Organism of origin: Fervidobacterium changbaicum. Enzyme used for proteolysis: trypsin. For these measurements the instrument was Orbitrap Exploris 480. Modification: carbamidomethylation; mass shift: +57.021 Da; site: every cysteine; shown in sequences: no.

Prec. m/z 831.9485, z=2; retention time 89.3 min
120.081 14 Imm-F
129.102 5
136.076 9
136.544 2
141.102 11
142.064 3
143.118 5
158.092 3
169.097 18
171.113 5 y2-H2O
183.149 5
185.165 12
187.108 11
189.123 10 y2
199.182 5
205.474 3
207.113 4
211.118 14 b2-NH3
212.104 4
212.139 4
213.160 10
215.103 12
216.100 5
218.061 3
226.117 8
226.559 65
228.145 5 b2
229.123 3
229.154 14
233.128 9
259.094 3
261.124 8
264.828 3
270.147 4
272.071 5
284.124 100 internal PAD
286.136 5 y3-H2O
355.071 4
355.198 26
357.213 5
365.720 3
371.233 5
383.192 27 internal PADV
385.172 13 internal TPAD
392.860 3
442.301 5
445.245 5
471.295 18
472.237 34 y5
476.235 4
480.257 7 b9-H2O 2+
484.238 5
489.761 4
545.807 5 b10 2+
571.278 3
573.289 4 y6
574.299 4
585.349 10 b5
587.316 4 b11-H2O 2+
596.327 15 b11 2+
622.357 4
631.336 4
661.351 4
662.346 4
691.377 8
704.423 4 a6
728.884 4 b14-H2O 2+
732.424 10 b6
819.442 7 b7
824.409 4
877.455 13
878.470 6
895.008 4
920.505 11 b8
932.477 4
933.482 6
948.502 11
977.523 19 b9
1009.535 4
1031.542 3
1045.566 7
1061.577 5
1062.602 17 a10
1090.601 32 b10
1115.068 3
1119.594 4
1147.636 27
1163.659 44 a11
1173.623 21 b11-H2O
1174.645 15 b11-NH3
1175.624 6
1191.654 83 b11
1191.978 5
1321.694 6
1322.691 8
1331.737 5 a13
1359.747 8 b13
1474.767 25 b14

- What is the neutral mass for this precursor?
  In daltons, 1661.882, from (m/z − 1.00728) × 2.

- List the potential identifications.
  ARPFLFSTGLTPADVA
Confidence in the match: probable, 95%

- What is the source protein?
  8-amino-7-ketopelargonate synthase (CBS1_05690, A0ABX5QS44), residues 266 to 281.

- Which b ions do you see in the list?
  b2, b5, b6, b7, b8, b9, b10, b11, b13 and b14.